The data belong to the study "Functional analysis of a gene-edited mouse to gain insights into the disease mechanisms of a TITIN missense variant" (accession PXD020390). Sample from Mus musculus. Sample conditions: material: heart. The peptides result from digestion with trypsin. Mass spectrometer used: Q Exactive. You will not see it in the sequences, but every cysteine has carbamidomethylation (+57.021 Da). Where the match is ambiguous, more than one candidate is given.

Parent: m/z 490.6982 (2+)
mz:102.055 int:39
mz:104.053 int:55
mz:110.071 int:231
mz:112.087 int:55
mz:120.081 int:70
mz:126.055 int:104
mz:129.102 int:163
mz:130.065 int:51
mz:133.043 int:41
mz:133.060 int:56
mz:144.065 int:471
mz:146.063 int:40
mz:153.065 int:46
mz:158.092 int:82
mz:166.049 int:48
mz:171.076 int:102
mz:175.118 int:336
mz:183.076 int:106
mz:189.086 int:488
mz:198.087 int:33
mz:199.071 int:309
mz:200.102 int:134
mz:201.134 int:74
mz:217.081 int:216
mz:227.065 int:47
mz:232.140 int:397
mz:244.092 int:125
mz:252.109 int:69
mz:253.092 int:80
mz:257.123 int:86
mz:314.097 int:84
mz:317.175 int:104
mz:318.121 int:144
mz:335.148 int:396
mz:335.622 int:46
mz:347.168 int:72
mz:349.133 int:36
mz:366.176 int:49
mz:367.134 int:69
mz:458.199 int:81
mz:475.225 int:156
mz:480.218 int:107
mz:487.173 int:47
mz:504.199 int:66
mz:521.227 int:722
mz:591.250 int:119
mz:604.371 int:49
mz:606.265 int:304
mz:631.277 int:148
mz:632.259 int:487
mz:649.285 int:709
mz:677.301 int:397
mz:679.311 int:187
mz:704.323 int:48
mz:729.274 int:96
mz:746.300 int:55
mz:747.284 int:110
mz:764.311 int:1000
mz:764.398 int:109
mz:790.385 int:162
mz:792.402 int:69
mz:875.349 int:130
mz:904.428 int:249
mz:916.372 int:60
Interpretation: DTDQWCR (99%)
Mods: only the fixed ones | Precursor mass error: +0.1 ppm | Cleavages seen: 5 of 6 | Protein's organism: Mus musculus
Ion assignments: y1 (175.118), y2 (335.148), y3 (521.227), y4 (649.285), y5 (764.311), b2 (217.081), y1-NH3 (158.092), y2-NH3 (318.121), y3-NH3 (504.199), y4-H2O (631.277), y4-NH3 (632.259), y5-H2O (746.300), y5-NH3 (747.284), b2-H2O (199.071), b3-H2O (314.097), a2 (189.086), int DQ (244.092), R-NH3 immonium (112.087), C(cam) immonium (133.043)